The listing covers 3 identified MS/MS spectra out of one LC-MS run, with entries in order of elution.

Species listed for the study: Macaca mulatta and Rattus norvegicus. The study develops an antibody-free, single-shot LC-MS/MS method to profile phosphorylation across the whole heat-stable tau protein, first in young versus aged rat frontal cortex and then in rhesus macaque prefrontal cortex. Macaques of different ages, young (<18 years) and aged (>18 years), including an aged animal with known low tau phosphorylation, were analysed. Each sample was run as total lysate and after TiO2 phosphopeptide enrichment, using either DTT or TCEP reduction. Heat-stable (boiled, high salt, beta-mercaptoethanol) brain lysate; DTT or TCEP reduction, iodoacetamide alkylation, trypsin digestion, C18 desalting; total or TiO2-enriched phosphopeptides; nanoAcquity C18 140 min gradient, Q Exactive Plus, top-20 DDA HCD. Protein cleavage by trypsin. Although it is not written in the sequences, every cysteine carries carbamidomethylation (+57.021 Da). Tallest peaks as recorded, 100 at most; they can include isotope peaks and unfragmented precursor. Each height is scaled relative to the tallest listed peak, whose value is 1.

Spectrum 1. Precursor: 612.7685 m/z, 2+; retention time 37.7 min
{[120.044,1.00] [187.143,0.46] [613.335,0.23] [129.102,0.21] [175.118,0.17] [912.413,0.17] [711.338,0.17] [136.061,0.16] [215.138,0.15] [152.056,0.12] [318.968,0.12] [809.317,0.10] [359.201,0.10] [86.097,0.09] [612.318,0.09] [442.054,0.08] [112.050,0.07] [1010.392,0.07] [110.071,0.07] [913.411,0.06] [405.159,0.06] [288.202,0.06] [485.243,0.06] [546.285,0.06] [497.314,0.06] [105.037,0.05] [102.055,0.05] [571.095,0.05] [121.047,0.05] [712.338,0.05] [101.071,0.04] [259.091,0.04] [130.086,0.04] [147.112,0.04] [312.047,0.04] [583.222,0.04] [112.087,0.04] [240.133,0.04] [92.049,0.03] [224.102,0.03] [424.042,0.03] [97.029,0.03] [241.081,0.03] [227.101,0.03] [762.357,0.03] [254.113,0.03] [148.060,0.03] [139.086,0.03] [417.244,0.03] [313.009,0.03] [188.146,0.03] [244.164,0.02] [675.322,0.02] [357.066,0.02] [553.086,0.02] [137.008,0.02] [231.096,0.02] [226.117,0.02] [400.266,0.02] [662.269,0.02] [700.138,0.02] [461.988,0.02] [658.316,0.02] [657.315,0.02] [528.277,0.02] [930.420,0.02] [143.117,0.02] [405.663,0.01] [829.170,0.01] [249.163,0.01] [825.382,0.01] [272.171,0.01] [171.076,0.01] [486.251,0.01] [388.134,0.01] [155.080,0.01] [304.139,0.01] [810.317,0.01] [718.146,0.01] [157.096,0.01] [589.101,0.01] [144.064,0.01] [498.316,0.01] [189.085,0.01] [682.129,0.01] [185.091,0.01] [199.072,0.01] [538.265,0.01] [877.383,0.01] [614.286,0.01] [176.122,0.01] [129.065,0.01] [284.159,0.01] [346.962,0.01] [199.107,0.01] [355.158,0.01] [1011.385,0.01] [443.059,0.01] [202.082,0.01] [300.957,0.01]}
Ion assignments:
m/z 86.097: immonium L/I
m/z 102.055: immonium E
m/z 112.087: immonium R-NH3
m/z 175.118: y1
m/z 176.122: y1 M+1
m/z 187.143: a2
m/z 188.146: a2 M+1
m/z 215.138: b2
m/z 284.159: b3-H2O
m/z 359.201: y3
m/z 405.159: y7(2+)
m/z 405.663: y7(2+) M+1
m/z 485.243: y5-H3PO4
m/z 486.251: y5-H3PO4 M+1
m/z 583.222: y5
m/z 711.338: y7-H3PO4
m/z 712.338: y7-H3PO4 M+1
m/z 809.317: y7
m/z 810.317: y7 M+1
m/z 825.382: y8-H3PO4
m/z 912.413: y9-H3PO4
m/z 913.411: y9-H3PO4 M+1
m/z 1010.392: y9
First choice: TISNPEGS[Phospho]PSR [98%]
PTMs: phosphorylation on S8; Intensity explained: 35%; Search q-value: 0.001; Measured neutral mass: 1223.522 Da; Order not fixed by the main ion series: T1-I2, S3-N4, P5-E6, G7-S8, P9-S10

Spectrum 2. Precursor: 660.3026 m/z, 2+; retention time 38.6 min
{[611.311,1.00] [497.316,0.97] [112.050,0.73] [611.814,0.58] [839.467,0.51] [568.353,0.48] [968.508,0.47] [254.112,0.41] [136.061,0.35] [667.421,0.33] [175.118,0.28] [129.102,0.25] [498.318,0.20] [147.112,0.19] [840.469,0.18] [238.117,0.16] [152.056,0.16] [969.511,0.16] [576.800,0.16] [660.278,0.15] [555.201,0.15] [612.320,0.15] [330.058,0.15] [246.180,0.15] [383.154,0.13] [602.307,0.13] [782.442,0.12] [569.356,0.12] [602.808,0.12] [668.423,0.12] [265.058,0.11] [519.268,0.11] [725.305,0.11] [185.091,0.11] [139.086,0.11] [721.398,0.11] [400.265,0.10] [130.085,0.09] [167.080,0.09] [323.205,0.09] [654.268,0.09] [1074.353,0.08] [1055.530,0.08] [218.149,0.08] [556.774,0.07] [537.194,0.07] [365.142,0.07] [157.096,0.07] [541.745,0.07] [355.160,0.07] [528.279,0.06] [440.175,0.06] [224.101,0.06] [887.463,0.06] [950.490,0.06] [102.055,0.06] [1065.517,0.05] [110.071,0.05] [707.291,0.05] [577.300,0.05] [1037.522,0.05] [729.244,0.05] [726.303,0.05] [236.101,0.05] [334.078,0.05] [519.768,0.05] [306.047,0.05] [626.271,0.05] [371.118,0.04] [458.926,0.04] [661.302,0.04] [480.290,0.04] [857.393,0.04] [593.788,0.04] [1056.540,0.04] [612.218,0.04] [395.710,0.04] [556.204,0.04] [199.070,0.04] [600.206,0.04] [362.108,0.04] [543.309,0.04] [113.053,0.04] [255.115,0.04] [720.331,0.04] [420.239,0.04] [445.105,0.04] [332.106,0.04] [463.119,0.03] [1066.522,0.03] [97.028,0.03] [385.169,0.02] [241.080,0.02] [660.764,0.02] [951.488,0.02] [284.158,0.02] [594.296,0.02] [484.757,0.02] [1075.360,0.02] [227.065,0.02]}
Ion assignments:
m/z 102.055: immonium E
m/z 157.096: internal-PS-CO
m/z 167.080: b2-H3PO4
m/z 175.118: y1
m/z 185.091: internal-PS
m/z 254.112: b3-H3PO4
m/z 255.115: b3-H3PO4 M+1
m/z 265.058: b2
m/z 323.205: internal-PPK
m/z 334.078: b3-H2O
m/z 383.154: b4-H3PO4
m/z 400.265: y3
m/z 420.239: y8(2+)
m/z 440.175: b5-H3PO4
m/z 463.119: b4-H2O
m/z 480.290: y4-NH3
m/z 484.757: y9(2+)
m/z 497.316: y4
m/z 498.318: y4 M+1
m/z 519.268: y10-H2O(2+)
m/z 519.768: y10-H2O(2+) M+1
m/z 528.279: y10(2+)
m/z 555.201: b6-H3PO4
m/z 556.204: b6-H3PO4 M+1
m/z 568.353: y5
m/z 569.356: y5 M+1
m/z 576.800: y11(2+)
m/z 577.300: y11(2+) M+1
m/z 611.311: precursor-H3PO4(2+)
m/z 611.814: precursor-H3PO4(2+) M+1
m/z 612.320: precursor-H3PO4(2+) M+2
m/z 654.268: b7-H3PO4
m/z 667.421: y6
m/z 668.423: y6 M+1
m/z 725.305: b8-H3PO4
m/z 726.303: b8-H3PO4 M+1
m/z 782.442: y7
m/z 839.467: y8
m/z 840.469: y8 M+1
m/z 950.490: y9-H2O
m/z 951.488: y9-H2O M+1
m/z 968.508: y9
m/z 969.511: y9 M+1
m/z 1037.522: y10-H2O
m/z 1055.530: y10
m/z 1056.540: y10 M+1
First choice: S[Phospho]PSEGDVAPPKR [98%]
PTMs: phosphorylation on S1; Intensity explained: 64%; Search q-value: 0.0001; Measured neutral mass: 1318.591 Da; Order not fixed by the main ion series: P10-K11
Apparently also in the isolation window: DDTMHETEDVK (2+), giving y1 147.112, y2 246.180, b3 332.106, b5 600.206, b6 729.244, y7 857.393

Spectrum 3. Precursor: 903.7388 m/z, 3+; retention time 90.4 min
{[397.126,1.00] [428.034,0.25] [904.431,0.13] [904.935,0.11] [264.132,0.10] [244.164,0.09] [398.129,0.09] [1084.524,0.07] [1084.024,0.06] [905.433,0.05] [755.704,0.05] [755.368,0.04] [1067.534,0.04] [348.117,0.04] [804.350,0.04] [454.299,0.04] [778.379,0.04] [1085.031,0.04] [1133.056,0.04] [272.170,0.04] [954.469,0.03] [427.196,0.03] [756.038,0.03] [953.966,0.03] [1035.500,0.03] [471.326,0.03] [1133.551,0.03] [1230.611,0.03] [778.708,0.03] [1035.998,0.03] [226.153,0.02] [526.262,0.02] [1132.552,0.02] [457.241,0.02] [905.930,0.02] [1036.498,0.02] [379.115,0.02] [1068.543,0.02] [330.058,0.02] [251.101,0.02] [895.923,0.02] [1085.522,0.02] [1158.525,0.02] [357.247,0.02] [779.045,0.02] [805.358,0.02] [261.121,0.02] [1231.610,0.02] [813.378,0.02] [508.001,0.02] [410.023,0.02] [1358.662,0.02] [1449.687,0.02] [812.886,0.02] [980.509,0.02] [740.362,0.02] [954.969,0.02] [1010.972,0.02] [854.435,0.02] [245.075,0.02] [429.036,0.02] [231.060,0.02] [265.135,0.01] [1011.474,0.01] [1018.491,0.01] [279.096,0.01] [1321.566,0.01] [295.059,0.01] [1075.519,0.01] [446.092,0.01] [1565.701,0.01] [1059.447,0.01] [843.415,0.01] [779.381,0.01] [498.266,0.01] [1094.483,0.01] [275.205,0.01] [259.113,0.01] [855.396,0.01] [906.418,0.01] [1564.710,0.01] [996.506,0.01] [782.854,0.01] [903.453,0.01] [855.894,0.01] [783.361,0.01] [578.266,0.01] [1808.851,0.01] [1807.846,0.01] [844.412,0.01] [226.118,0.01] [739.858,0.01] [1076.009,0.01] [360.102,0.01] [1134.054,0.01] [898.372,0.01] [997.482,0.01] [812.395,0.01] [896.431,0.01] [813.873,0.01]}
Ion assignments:
m/z 226.153: y2-H2O
m/z 244.164: y2
m/z 251.101: a2
m/z 279.096: b2
m/z 348.117: b3-H3PO4
m/z 357.247: y3
m/z 446.092: b3
m/z 454.299: y4
m/z 457.241: internal-PPYV
m/z 578.266: internal-PSHQQ
m/z 755.368: y20(3+)
m/z 755.704: y20(3+) M+1
m/z 756.038: y20(3+) M+2
m/z 804.350: b7-H3PO4
m/z 805.358: b7-H3PO4 M+1
m/z 812.395: y14(2+)
m/z 895.923: y16-NH3(2+)
m/z 896.431: y16-NH3(2+) M+1
m/z 953.966: y17(2+)
m/z 954.469: y17(2+) M+1
m/z 954.969: y17(2+) M+2
m/z 980.509: y9
m/z 1035.500: y18(2+)
m/z 1035.998: y18(2+) M+1
m/z 1036.498: y18(2+) M+2
m/z 1067.534: y10
m/z 1068.543: y10 M+1
m/z 1075.519: y19-NH3(2+)
m/z 1084.024: y19(2+)
m/z 1084.524: y19(2+) M+1
m/z 1085.031: y19(2+) M+2
m/z 1132.552: y20(2+)
m/z 1133.056: y20(2+) M+1
m/z 1133.551: y20(2+) M+2
m/z 1134.054: y20(2+) M+3
m/z 1230.611: y11
m/z 1231.610: y11 M+1
m/z 1358.662: y12
m/z 1807.846: y16
m/z 1808.851: y16 M+1
First choice: DYS[Phospho]PPYVPSHQQYSSSHNTPLPK [99%]
PTMs: phosphorylation on S3; Intensity explained: 30%; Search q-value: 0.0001; Measured neutral mass: 2708.195 Da; Order not fixed by the main ion series: D1-Y2, P8-S9, H10-Q11, S15-T19, P22-K23